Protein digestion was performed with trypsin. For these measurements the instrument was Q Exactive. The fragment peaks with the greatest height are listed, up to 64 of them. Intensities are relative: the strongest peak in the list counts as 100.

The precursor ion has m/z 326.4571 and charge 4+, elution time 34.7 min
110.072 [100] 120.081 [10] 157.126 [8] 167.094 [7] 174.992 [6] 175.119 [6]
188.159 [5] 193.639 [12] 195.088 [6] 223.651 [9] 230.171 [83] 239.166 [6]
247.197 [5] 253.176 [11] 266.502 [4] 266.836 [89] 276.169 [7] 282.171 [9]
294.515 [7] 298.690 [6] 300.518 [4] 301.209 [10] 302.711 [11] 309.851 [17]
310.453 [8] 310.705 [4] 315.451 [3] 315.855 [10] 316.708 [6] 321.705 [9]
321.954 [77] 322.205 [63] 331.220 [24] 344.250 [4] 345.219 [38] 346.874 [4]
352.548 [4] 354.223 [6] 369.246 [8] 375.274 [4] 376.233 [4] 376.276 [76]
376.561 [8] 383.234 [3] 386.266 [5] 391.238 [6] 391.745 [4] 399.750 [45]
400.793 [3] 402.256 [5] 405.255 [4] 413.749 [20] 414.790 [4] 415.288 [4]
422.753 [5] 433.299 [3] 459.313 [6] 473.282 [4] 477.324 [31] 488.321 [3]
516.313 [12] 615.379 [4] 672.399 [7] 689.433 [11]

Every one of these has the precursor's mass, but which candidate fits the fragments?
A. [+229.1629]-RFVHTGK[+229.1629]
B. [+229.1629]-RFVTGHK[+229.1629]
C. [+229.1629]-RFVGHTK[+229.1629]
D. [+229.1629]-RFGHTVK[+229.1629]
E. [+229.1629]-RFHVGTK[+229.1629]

C, that is, [+229.1629]-RFVGHTK[+229.1629].

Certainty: secure, 98%
Marked peaks: 376.276 y1; 477.324 y2; 239.166 y2++; 193.639 b1++; 316.708 b3++; 689.433 b4; 345.219 b4++; 413.749 b5++; 276.169 b5+++; 309.851 b6+++; 459.313 y2-H2O; 298.690 y3-H2O++; 516.313 b2-NH3; 615.379 b3-NH3; 672.399 b4-NH3; 321.954 prec-H2O++++; 167.094 int(GH-CO); 195.088 int(GH); 110.072 Imm-H; 120.081 Imm-F; 230.171 whole tag; 322.205 prec-H2O++++ M+1